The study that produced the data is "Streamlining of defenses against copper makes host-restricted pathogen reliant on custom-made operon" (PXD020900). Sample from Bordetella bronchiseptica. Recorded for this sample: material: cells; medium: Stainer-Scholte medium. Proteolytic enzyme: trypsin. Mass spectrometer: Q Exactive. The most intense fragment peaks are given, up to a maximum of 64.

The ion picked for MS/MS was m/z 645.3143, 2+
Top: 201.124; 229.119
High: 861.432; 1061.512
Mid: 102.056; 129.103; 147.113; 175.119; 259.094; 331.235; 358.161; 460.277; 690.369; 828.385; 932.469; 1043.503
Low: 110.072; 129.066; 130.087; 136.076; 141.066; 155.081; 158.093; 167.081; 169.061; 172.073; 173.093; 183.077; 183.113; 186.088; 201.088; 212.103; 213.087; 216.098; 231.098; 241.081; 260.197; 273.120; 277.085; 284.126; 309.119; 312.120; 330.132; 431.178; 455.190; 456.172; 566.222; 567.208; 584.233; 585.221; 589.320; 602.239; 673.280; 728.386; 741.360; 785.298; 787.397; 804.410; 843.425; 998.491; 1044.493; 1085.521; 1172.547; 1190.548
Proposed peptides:
#1 VEEAGNTEEALK (99%)
Mods: none
Formula: C53H88N14O23
Precursor mass error: -0.5 ppm
Explained intensity: 79%
Taxon: Bordetella bronchiseptica
Order taken from the database: none
Peak identities: y1+ (147.113), y2+ (260.197), y3+ (331.235), y4+ (460.277), y5+ (589.320), y6+ (690.369), y7+ (804.410), y8+ (861.432), y9+ (932.469), y10+ (1061.512), y11+ (1190.548), b2+ (229.119), b3+ (358.161), y1-H2O+ (129.103), y1-NH3+ (130.087), y8-H2O+ (843.425), y10-H2O+ (1043.503), y10-NH3+ (1044.493), y11-H2O+ (1172.547), a2+ (201.124), int(AG) (129.066), int(GN) (172.073), int(EA-CO) (173.093), int(EA-H2O) (183.077), int(EA) (201.088), int(TE-H2O) (213.087), int(NT) (216.098), int(TE) (231.098), int(EE-H2O) (241.081), int(EE) (259.094), int(GNT) (273.120), int(EEA-H2O) (312.120), int(EEA) (330.132), int(TEEA) (431.178), imm(E) (102.056)